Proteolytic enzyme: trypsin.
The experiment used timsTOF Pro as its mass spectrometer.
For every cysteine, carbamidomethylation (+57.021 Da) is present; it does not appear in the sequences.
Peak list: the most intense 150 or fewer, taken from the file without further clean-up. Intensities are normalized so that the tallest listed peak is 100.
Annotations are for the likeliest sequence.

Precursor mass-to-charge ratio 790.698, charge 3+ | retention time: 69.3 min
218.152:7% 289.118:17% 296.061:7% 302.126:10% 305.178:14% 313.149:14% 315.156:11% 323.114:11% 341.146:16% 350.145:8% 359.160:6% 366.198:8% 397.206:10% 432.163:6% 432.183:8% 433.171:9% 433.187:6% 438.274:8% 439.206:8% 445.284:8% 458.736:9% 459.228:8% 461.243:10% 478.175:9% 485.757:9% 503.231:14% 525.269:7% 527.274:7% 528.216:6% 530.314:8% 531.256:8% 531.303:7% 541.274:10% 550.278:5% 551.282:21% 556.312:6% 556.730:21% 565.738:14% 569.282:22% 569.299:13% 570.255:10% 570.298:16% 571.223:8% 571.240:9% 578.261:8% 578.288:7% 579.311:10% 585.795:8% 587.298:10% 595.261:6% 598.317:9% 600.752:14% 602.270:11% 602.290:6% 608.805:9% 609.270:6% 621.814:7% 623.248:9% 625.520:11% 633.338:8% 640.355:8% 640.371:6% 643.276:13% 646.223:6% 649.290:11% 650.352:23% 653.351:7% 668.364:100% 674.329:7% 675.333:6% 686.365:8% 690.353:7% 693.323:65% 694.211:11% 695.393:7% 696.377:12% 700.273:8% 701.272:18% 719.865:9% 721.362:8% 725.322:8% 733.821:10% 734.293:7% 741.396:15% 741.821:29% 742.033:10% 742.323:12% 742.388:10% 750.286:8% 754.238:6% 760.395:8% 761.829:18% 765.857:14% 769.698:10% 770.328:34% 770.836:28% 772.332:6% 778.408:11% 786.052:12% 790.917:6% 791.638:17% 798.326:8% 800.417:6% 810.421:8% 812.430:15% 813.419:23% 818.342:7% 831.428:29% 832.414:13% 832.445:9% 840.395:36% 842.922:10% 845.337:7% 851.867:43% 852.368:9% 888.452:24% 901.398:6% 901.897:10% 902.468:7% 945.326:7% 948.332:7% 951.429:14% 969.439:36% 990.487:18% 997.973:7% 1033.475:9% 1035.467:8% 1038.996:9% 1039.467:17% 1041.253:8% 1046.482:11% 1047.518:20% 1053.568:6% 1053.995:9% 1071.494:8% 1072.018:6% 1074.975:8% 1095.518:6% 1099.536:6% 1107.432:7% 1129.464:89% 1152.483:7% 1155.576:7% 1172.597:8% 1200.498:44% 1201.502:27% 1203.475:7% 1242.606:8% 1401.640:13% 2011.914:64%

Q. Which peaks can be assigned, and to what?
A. 218.152 (y2 +AK), 305.178 (y3 +S), 578.288 (y5 +CI), 693.323 (y6 +D), 840.395 (y7 +F), 969.439 (y8 +E), 1129.464 (y9 +C), 1200.498 (y10 +A), 600.752 (y10^2), 741.821 (y13^2 +PNA), 770.328 (y14^2 +G), 851.867 (y15^2 +Y), 901.398 (y16^2 +V), 2011.914 (y18 +PI), 359.160 (b4), 569.299 (b6 +PI), 668.364 (b7 +V), 831.428 (b8 +Y), 888.452 (b9 +G), 1099.536 (b11 +PN), 1401.640 (b14 +AAC), 951.429 (y8-H2O), 556.730 (y9-NH3^2), 761.829 (y14-NH3^2), 1033.475 (y19-NH3^2), 341.146 (b4-H2O), 551.282 (b6-H2O), 650.352 (b7-H2O), 813.419 (b8-H2O), 742.323 (y13^2 iso1), 770.836 (y14^2 iso1), 852.368 (y15^2 iso1), 901.897 (y16^2 iso1), 1201.502 (y10 iso1)

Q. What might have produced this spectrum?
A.
#1 ETGAPIVYGPNAACEFDCISAK, high